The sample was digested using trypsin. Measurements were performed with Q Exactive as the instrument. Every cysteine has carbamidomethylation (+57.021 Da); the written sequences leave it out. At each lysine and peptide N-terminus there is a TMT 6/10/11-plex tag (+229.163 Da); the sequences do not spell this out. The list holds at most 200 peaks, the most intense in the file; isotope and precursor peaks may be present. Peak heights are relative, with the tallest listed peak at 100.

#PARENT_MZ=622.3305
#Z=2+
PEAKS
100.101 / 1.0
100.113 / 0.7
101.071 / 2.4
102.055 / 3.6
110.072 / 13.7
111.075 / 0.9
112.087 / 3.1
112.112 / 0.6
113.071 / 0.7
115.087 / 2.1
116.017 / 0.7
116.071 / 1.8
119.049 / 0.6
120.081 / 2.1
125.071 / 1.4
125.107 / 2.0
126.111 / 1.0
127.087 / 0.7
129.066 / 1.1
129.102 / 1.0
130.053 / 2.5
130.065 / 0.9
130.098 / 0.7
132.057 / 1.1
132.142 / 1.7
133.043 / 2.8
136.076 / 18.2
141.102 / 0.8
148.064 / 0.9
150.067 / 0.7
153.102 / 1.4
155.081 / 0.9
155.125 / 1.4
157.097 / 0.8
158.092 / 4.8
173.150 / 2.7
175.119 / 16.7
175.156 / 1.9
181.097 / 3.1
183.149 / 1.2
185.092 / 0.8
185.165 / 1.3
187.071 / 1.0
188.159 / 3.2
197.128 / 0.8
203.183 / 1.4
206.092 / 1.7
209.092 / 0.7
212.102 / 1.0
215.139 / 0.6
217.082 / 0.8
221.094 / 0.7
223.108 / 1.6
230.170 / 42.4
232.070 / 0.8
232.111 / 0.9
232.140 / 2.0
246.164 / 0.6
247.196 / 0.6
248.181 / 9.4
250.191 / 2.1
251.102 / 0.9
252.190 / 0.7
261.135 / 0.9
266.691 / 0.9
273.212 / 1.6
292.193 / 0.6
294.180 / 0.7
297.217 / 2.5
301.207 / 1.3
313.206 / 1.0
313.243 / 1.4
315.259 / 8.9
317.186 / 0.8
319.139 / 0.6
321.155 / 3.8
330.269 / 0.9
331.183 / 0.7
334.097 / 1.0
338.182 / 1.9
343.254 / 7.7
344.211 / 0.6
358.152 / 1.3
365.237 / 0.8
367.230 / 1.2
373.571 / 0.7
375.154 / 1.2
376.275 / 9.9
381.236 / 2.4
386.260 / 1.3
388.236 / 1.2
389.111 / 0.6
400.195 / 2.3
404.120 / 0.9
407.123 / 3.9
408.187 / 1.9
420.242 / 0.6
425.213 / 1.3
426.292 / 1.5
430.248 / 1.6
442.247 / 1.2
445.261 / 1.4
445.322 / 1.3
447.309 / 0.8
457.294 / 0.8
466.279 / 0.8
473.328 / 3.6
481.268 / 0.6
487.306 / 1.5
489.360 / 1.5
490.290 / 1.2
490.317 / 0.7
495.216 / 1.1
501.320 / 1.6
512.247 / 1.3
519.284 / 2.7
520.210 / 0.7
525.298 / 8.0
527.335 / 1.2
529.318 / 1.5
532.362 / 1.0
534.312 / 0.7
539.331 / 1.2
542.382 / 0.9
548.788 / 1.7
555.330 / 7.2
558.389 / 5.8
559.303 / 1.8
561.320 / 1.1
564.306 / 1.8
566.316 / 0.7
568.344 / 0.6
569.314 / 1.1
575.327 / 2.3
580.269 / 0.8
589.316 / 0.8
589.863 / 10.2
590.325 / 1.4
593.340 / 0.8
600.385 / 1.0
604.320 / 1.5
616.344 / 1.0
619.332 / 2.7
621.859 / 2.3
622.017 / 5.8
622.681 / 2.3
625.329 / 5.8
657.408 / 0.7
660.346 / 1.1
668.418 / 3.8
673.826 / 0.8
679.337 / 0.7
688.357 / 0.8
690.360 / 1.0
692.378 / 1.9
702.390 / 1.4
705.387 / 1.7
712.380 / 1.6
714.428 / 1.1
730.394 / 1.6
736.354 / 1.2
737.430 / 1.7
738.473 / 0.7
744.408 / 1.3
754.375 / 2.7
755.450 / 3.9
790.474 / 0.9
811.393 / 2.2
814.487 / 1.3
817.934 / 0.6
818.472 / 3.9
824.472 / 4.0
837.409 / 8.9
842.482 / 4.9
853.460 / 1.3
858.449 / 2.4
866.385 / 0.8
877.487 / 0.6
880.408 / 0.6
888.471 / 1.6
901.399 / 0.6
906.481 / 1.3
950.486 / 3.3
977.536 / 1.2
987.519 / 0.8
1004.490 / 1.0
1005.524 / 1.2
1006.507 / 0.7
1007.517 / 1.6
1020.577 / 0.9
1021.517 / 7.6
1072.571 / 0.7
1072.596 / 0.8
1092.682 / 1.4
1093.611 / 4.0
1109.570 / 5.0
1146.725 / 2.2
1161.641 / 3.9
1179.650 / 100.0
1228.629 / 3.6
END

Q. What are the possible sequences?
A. LM[Oxidation]EISSYR - very strong

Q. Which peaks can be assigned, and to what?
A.
- 230.170: cleaved tag
- 136.076: imm. Y
- 175.119: y1
- 837.409: y7-64
- 315.259: a1
- 343.254: b1
- 555.330: b3-64
- 625.329: y5
- 842.482: b6-64
- 158.092: y1-17
- 755.450: b5-64
- 668.418: b4-64
- 321.155: y2-17
- 102.055: imm. E
- 112.087: imm. R-17
- 619.332: b3
- 754.375: y6
- 338.182: y2
- 408.187: y3-17
- 888.471: b6-18
- 426.292: b2-64
- 906.481: b6
- 425.213: y3
- 512.247: y4
- 490.290: b2
- 495.216: y4-17

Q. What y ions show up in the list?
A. y1, y2, y3, y4, y5 and y6.

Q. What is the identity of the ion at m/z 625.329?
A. m/z 625.329 is identified as y5, representing the last 5 residues (ISSYR), charge 1+.

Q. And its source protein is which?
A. Small ribosomal subunit protein uS13 (rpsM, P66387), residues 80 to 87.

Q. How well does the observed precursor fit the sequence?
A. Calculation gives m/z 622.3313, hence an error of -1.3 ppm.